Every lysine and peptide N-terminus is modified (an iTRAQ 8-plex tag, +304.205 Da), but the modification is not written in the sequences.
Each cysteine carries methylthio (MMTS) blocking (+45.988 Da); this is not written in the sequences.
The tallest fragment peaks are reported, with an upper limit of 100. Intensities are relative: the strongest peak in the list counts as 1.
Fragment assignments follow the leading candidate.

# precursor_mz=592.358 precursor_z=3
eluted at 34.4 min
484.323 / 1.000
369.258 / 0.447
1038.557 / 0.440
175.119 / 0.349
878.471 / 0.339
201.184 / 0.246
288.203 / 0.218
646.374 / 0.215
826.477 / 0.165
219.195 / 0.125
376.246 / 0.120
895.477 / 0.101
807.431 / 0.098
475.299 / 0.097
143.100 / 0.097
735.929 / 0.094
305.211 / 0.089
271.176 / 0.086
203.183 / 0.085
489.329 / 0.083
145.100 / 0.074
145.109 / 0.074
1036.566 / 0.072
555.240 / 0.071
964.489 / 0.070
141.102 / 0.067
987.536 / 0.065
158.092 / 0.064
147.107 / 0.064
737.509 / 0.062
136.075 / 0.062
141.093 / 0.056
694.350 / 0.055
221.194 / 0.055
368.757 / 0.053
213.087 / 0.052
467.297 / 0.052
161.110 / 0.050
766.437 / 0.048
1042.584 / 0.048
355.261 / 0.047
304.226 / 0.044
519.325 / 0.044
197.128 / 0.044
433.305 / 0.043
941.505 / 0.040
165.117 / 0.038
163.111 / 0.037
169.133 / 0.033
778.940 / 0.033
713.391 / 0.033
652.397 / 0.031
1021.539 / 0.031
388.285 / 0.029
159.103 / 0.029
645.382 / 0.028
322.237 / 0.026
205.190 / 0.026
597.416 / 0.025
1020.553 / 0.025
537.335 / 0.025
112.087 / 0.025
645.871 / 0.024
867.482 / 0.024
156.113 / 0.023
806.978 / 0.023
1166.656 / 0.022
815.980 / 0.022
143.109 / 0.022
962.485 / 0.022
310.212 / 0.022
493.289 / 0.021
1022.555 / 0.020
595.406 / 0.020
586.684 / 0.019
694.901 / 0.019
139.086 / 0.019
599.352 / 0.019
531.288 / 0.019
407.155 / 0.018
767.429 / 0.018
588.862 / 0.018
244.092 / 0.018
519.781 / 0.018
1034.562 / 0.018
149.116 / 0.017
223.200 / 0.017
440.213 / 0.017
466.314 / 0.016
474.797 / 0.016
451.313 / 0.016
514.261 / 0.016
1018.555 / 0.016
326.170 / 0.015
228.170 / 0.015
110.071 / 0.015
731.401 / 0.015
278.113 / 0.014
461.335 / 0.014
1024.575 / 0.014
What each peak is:
y1 +R	175.119
y2 +L	288.203
y4 +PV	484.323
y5 +D	599.352
y6 +N	713.391
y7 +L	826.477
y8 +D	941.505
y9 +P	1038.557
y9++	519.781
b1 +K	737.509
b1++	369.258
b3++ +PD	475.299
b5++ +LN	588.862
b6++ +D	646.374
b7++ +P	694.901
y1-NH3	158.092
y2-NH3	271.176
y4-H2O	466.314
y4-NH3	467.297
y9-H2O	1020.553
y9-NH3	1021.539
b8-NH3++	735.929
parent-NH3+++	586.684
internal PV-CO	169.133
internal PV	197.128
internal PD	213.087
internal PVL	310.212
internal PDL	326.170
internal PDLN	440.213
internal PDLND	555.240
imm. R-NH3	112.087
tag ion	305.211
Candidate sequences:
* KPDLNDPVLR, probability 99%
Modifications: only the fixed ones
Bonds covered: 9 of 9
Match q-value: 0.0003
Residues whose order the peaks leave open: none
Probable co-eluting peptide: ALYNEIR, 2+, precursor 591.84. Ions: b2 489.329, y4 531.288, b3 652.397, y5 694.350, b4 766.437, y6 807.431, b5 895.477

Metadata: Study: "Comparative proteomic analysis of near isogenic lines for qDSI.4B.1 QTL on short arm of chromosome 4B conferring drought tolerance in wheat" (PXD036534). The sample originates from Triticum aestivum. Sample conditions: strain: near-isogenic line pair qDSI.4B.1-8; material: flag leaf; time: 7 days after anthesis; fraction: 8. The protease here was trypsin. The instrument in this experiment was Q Exactive HF.